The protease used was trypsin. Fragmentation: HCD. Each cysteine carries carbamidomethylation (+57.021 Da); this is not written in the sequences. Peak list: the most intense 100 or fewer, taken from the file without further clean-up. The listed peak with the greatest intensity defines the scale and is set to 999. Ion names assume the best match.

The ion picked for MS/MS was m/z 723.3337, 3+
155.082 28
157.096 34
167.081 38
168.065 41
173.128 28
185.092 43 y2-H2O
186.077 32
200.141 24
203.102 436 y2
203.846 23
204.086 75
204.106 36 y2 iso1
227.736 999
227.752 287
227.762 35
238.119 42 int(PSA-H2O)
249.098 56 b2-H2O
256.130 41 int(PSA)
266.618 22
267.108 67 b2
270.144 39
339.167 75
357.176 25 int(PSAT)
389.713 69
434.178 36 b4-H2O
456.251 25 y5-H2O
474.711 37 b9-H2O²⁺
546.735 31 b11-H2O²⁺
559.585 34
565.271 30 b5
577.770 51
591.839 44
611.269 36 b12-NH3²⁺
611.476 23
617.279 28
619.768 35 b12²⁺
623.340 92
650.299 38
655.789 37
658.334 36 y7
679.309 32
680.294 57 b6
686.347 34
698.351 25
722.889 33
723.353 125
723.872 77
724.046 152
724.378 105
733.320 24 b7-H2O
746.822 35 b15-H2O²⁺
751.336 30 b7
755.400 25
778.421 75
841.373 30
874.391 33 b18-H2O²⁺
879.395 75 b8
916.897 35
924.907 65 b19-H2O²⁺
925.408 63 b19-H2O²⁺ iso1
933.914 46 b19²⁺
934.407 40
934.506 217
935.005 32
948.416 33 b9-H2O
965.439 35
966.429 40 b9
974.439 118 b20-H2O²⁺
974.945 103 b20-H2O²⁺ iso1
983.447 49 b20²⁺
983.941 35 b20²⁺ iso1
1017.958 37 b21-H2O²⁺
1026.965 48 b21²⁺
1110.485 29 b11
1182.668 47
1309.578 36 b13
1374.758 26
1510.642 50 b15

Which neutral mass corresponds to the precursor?
Neutral mass = 3 × (m/z − 1.00728) = 2166.979 Da.

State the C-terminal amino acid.
Proline, symbol P.

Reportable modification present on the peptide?
No, nothing to report.

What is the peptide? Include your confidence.
EHANIDAQSGSQASNPSATVSP - confident

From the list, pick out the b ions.
b2, b5, b6, b7, b8, b9, b11, b12, b13, b15, b19, b20 and b21.

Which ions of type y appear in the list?
y2 and y7.

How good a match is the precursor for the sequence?
The mass error is +0.7 ppm, as the calculated m/z is 723.3332.

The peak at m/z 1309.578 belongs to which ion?
m/z 1309.578, ion b13, the first 13 residues (EHANIDAQSGSQA), charge 1+.